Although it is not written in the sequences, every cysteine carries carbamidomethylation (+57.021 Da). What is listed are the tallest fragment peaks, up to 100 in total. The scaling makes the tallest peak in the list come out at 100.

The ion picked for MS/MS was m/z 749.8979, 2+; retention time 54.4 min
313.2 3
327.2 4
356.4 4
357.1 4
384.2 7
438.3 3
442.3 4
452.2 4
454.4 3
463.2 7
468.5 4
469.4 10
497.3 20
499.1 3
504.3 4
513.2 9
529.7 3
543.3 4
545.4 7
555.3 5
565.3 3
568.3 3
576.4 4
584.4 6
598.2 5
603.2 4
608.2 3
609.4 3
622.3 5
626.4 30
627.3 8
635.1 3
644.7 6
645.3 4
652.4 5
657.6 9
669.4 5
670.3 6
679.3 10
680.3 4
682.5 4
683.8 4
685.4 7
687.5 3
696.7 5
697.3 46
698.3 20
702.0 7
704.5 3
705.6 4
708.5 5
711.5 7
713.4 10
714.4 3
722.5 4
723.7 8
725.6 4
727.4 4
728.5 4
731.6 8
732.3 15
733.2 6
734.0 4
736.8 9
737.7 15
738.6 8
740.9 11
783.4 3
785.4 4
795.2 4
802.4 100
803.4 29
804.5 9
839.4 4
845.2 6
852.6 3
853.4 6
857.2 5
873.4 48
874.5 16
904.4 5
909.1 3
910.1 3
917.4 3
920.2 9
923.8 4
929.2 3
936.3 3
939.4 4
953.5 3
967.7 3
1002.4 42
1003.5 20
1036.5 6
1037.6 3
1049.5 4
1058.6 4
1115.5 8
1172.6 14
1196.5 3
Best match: ALAAGLEAPELCQR
Confidence: confident, 99%
Lower-ranked matches: none close
Modified residues: only the fixed ones
Elemental formula: C63H107N19O21S
Monoisotopic mass: 1497.7610 Da
Precursor error: +13.5 ppm
Backbone bonds with an ion: 7 of 13
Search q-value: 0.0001
Annotated peaks: 327.2 = b4, 384.2 = b5, 463.2 = y3, 469.4 = a6, 497.3 = b6, 576.4 = y4, 626.4 = b7, 627.3 = b7 iso1, 679.3 = b8-H2O, 680.3 = b8-H2O iso1, 697.3 = b8, 698.3 = b8 iso1, 740.9 = prec-H2O^2, 802.4 = y6, 803.4 = y6 iso1, 873.4 = y7, 874.5 = y7 iso1, 1002.4 = y8, 1003.5 = y8 iso1, 1036.5 = b11, 1037.6 = b11 iso1, 1115.5 = y9, 1172.6 = y10

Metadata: Proteins were cut into peptides with trypsin. MS/MS on Orbitrap Fusion, fragmentation by CID. Fragment tolerance: 0.5 m/z.